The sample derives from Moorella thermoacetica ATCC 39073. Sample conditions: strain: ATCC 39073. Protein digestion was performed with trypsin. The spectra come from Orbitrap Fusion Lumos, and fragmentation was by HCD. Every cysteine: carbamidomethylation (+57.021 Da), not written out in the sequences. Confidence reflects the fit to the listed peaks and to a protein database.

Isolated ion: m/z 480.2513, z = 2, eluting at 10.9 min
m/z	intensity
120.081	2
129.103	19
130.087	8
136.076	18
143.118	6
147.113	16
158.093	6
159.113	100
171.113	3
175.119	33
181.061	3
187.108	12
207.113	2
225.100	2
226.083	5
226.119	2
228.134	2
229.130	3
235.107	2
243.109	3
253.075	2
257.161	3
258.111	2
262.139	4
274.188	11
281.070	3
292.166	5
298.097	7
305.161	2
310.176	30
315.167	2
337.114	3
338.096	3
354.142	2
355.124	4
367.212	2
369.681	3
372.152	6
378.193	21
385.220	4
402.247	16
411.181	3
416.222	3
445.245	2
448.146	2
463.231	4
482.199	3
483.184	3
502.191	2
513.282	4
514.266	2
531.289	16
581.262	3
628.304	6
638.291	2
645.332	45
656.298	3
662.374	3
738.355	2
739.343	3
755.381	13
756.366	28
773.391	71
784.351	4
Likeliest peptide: SVQNEQVR, confident, 99%
Chemical formula: C38H66N14O15
Calculated monoisotopic mass: 958.4832 Da
Precursor mass error: +5.0 ppm
Matched intensity: 67%
Cleavages seen: 6 of 7
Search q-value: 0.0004
Species: Moorella thermoacetica
Measured neutral mass: 958.488 Da
Residues the ladder does not order: S1-V2
Marked peaks: y1 (175.119), y2 (274.188), y3 (402.247), y4 (531.289), y5 (645.332), y6 (773.391), b2 (187.108), b3 (315.167), y1-17 (158.093), y2-17 (257.161), y3-17 (385.220), y4-18 (513.282), y4-17 (514.266), y5-17 (628.304), y6-18 (755.381), y6-17 (756.366), y6-18^2 (378.193), a2 (159.113), int. VQ (228.134), int. QN (243.109), int. EQ (258.111), int. QNE-18 (354.142), int. QNE (372.152)